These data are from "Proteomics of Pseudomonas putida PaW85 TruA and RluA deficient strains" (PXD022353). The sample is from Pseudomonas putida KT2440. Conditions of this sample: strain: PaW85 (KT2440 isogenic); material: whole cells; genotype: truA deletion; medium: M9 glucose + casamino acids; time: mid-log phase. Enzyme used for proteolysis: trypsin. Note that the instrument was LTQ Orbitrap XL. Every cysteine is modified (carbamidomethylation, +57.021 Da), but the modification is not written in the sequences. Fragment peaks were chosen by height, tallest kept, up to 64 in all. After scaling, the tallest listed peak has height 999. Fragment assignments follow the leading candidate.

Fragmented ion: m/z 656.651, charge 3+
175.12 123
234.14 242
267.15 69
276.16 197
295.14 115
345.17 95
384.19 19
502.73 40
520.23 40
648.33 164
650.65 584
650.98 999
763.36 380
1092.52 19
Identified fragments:
175.12 → y1
276.16 → y2
520.23 → y4
648.33 → y5
763.36 → y6
1092.52 → b11
267.15 → b3-18
502.73 → b10-17^2+
650.65 → precursor-18^3+
650.98 → precursor-17^3+
Interpretation: QGVYRGSGESALDKDQ[Deamidated]TR, probability 85%
Modifications: deamidation on Q16
Share of listed intensity explained: 85%
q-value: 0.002
Neutral mass: 1966.931 Da
Order not shown by the fragments: Q1-A11, D15-Q16